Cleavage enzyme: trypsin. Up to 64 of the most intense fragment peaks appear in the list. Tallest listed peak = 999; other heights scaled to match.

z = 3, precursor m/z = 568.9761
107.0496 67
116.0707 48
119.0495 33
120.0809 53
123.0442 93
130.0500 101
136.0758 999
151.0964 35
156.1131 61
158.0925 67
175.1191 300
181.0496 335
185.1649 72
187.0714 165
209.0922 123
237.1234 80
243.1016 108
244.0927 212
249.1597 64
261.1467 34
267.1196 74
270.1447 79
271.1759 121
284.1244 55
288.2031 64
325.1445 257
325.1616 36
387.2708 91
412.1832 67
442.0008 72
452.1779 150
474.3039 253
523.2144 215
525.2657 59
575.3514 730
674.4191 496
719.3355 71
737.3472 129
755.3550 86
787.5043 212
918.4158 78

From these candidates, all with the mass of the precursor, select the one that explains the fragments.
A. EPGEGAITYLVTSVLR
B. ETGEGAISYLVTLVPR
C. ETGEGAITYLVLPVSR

A, sequence EPGEGAITYLVTSVLR. Matching b and y ions: 10 for A, 1 for B and 1 for C.

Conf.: 0.99
Annotated peaks:
immonium Y 136.0758
y1-NH3+ 158.0925
y1+ 175.1191
int. GE 187.0714
b2-H2O+ 209.0922
int. GEG 244.0927
y2-NH3+ 271.1759
b3+ 284.1244
y2+ 288.2031
y3+ 387.2708
int. PGEGA 412.1832
b5-H2O+ 452.1779
y4+ 474.3039
b6-H2O+ 523.2144
int. PGEGAI 525.2657
y5+ 575.3514
y6+ 674.4191
b8-H2O+ 737.3472
b8+ 755.3550
y7+ 787.5043
b9+ 918.4158